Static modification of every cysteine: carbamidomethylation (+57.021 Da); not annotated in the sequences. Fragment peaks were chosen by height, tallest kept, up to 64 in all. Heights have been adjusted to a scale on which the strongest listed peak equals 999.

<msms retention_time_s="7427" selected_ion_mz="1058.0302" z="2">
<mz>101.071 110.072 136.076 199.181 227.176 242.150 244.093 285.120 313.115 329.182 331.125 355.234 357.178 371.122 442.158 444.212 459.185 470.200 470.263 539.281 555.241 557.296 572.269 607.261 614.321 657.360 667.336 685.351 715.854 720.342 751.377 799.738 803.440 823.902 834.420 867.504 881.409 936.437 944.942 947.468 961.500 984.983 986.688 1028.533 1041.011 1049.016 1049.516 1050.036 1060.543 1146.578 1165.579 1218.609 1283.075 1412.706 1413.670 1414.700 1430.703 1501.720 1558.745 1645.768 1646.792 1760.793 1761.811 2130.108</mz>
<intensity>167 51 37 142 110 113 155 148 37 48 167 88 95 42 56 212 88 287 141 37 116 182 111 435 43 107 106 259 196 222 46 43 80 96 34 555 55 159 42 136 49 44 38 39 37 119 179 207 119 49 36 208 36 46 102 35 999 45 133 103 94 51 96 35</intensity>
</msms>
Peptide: LLQDSGAPDGTLNIIHGQHE, probability 99%
Mods: none
Theoretical neutral mass: 2114.0392 Da
Source protein: Methylmalonate-semialdehyde/malonate-semialdehyde dehydrogenase [acylating], mitochondrial (ALDH6A1, Q02252)
Position in protein: 224-243
Residues the ladder does not order: G10-T11, N13-I14, G17-Q18, H19-E20
Annotation: 285.120 y2 | 470.200 y4 | 607.261 y5 | 720.342 y6 | 947.468 y8 | 1060.543 y9 | 1218.609 y11 | 667.336 y12(2+) | 1430.703 y13 | 715.854 y13(2+) | 1501.720 y14 | 751.377 y14(2+) | 1558.745 y15 | 1645.768 y16 | 1760.793 y17 | 944.942 y18(2+) | 227.176 b2 | 355.234 b3 | 470.263 b4 | 557.296 b5 | 614.321 b6 | 685.351 b7 | 1412.706 y13-H2O | 1413.670 y13-NH3 | 539.281 b5-H2O | 936.437 b10-H2O | 199.181 a2 | 657.360 a7 | 1049.016 precursor-H2O(2+) | 1049.516 precursor-NH3(2+) | 242.150 internal LQ | 244.093 internal QD | 313.115 internal QDS-H2O | 329.182 internal TLN | 331.125 internal QDS | 357.178 internal LQD | 444.212 internal LQDS | 101.071 imm Q | 110.072 imm H | 1761.811 y17 isotope

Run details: Sample from Homo sapiens. Conditions of this sample: method: Q Exactive, LC-MS/MS. The experiment used HCD for fragmentation.